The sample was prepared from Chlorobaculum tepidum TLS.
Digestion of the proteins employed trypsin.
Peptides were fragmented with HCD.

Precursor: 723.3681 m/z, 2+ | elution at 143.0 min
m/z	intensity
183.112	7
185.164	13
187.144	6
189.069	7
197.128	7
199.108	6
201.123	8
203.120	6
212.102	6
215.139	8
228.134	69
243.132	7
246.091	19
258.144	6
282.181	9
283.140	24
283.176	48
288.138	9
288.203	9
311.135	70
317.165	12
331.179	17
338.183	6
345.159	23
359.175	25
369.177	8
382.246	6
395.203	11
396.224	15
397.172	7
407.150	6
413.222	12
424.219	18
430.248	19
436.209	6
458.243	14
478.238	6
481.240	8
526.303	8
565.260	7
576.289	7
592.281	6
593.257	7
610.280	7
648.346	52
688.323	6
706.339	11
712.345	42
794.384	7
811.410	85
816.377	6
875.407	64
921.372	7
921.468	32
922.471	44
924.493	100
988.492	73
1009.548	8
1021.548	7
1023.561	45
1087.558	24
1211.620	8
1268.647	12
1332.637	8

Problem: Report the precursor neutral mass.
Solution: Take the m/z, subtract 1.00728, multiply what remains by 2, and you get 1444.722 Da.

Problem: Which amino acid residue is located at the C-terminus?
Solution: Arginine (R).

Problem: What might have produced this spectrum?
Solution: LGGMVLYGIM(ox)GYR
Confidence: 0.99

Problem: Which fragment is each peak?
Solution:
y2: 338.183
y3: 395.203
y6: 712.345
y7: 875.407
y8: 988.492
y9: 1087.558
y12: 1332.637
b3: 228.134
b4: 359.175
b5: 458.243
y4-CH4SO: 478.238
y6-CH4SO: 648.346
y7-CH4SO: 811.410
y8-CH4SO: 924.493
y9-CH4SO: 1023.561
y11-CH4SO: 1211.620
y12-CH4SO: 1268.647
a4: 331.179
a5: 430.248
GGM internal: 246.091
GMV internal: 288.138
GGMV internal: 345.159

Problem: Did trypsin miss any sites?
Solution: Missed sites: 0.

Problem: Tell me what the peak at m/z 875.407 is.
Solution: The peak at m/z 875.407 is the ion y7, which here means the last 7 residues (YGIMGYR), charge 1+.

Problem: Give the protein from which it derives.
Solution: Iron-sulfur cluster-binding protein, gltD family (CT2247, Q8KAB6), residues 177 to 189 (shared; other genes: 1).

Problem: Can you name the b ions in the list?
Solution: b3, b4 and b5.